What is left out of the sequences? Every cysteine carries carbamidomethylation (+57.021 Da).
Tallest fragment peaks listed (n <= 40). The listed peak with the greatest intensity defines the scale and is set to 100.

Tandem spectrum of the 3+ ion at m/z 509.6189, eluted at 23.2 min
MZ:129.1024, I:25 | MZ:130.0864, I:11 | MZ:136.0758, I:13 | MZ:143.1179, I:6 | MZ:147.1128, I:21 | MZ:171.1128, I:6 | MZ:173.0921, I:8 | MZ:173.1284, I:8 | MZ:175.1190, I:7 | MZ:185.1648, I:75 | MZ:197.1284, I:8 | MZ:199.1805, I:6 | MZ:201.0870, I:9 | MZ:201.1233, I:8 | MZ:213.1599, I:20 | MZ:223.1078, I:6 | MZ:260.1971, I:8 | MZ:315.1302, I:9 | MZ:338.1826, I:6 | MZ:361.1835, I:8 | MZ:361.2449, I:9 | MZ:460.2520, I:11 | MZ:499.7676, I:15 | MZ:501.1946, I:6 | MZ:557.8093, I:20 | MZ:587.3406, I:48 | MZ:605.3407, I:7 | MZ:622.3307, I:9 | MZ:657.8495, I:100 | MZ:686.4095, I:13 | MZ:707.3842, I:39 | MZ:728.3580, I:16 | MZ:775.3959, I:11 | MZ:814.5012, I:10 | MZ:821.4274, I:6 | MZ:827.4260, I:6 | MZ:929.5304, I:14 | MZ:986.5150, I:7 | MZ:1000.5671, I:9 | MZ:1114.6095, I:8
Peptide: IVAENADKVPE[Methyl]SLK - likely, 65%
Observed mass: 1525.835 Da
Peak annotations: 147.1128 y1, 260.1971 y2, 587.3406 y5, 686.4095 y6, 814.5012 y7, 929.5304 y8, 1000.5671 y9, 1114.6095 y10, 557.8093 y10^2+, 622.3307 y11^2+, 657.8495 y12^2+, 707.3842 y13^2+, 213.1599 b2, 129.1024 y1-18, 130.0864 y1-17, 185.1648 a2, 143.1179 VA-28 internal, 171.1128 VA internal, 173.0921 AE-28 internal, 173.1284 SL-28 internal, 197.1284 VP internal, 201.0870 AE internal, 201.1233 SL internal, 315.1302 AEN internal

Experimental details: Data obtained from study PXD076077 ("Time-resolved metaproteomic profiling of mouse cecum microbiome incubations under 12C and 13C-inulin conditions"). Digest: trypsin. Setup: Orbitrap Fusion, HCD.